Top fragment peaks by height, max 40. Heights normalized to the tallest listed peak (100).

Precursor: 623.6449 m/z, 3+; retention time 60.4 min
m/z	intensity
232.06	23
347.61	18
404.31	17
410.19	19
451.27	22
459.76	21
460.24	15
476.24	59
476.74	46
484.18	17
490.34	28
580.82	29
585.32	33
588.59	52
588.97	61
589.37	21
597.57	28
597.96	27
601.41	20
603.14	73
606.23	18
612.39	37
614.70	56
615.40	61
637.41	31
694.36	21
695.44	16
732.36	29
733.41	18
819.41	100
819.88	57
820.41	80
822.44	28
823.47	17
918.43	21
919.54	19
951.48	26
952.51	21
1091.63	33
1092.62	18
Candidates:
1. [+304.2071]-ANFGQEVSFTHDGR - confident, 99%
Formula: C75[13C]7H122N22[15N]2O26
Share of listed intensity explained: 37%
Bonds covered: 10 of 13
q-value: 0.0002
From protein: Ferric nitrobindin-like protein (KY5_3785c, A0A291QBG2)
Protein positions: 36-49
Organism: Streptomyces formicae
Order not fixed by the main ion series: A1-N2, H11-D12, G13-R14
Matched peaks: 232.06 (y2) | 410.19 (y7^2+) | 459.76 (y8^2+) | 476.24 (b6^2+) | 484.18 (y4) | 490.34 (b2) | 585.32 (y5) | 588.59 (y10^2+) | 637.41 (b3) | 694.36 (b4) | 732.36 (y6) | 733.41 (y6 M+1) | 819.88 (b12^2+) | 822.44 (b5) | 823.47 (b5 M+1) | 918.43 (y8) | 951.48 (b6)

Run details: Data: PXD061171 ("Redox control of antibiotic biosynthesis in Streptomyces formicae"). Sample origin: Streptomyces formicae. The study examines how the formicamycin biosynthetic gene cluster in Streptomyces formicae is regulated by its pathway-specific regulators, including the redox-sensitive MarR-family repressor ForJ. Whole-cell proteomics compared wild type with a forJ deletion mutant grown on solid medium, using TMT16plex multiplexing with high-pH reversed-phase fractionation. Sample details: material: whole-cell biomass; medium: SFM agar; time: 5 days growth. Proteolysis was carried out with trypsin. Fragment spectra were generated by CID and measured on Orbitrap Eclipse. Fragment masses are of low resolution, good to about 0.5 m/z.